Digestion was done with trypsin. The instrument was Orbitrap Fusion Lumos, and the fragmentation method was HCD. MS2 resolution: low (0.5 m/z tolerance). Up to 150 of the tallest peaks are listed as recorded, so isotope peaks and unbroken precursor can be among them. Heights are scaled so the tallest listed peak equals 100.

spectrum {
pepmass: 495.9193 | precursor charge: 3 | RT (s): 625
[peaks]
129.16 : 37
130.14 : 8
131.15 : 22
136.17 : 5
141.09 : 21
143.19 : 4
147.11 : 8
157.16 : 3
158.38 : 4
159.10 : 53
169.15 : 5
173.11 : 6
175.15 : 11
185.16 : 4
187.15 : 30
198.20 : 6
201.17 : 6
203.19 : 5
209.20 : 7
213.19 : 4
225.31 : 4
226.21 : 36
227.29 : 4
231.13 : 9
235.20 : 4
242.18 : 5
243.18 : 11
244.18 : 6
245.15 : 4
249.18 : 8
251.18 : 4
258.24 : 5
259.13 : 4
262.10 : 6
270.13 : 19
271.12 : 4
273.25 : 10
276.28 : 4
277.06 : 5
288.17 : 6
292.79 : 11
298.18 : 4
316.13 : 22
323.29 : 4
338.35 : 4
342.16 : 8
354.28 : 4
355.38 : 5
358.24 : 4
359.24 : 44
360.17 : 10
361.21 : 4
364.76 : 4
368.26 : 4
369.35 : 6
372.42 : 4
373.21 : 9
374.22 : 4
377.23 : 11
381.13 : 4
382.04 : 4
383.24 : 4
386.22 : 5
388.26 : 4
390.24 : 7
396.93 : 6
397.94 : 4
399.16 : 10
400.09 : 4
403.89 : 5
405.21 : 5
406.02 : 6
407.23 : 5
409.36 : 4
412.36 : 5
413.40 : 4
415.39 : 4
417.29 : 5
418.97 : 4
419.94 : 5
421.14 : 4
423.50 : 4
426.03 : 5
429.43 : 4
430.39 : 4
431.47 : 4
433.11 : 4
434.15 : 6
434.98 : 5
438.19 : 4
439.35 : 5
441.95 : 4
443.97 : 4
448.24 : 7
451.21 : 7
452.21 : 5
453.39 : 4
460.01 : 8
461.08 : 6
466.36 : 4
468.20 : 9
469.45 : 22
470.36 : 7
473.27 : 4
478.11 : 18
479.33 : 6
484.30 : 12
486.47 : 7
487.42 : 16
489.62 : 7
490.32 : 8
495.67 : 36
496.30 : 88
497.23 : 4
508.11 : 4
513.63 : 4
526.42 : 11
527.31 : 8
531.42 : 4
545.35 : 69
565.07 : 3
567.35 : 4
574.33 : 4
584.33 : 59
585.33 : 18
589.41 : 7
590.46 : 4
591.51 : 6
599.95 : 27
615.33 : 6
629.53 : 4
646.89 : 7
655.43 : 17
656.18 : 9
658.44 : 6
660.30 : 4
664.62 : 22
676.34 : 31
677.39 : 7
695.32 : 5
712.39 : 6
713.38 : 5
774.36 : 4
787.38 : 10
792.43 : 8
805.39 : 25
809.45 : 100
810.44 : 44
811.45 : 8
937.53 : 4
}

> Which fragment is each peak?
175.15 y1, 359.24 y3, 487.42 y4, 584.33 y5, 292.79 y5++, 712.39 y6, 809.45 y7, 937.53 y8, 469.45 y8++, 526.42 y9++, 599.95 y10++, 664.62 y11++, 159.10 b2, 288.17 b3, 774.36 b7, 342.16 y3-NH3, 792.43 y7-NH3, 655.43 y11-H2O++, 141.09 b2-H2O, 270.13 b3-H2O, 131.15 a2, 490.32 parent-H2O+++, 360.17 y3 M+1, 585.33 y5 M+1, 810.44 y7 M+1

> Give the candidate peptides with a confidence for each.
GTEFNKPQPQPSR
Posterior probability: 99%

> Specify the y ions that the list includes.
y1, y3, y4, y5, y6, y7, y8, y9, y10 and y11.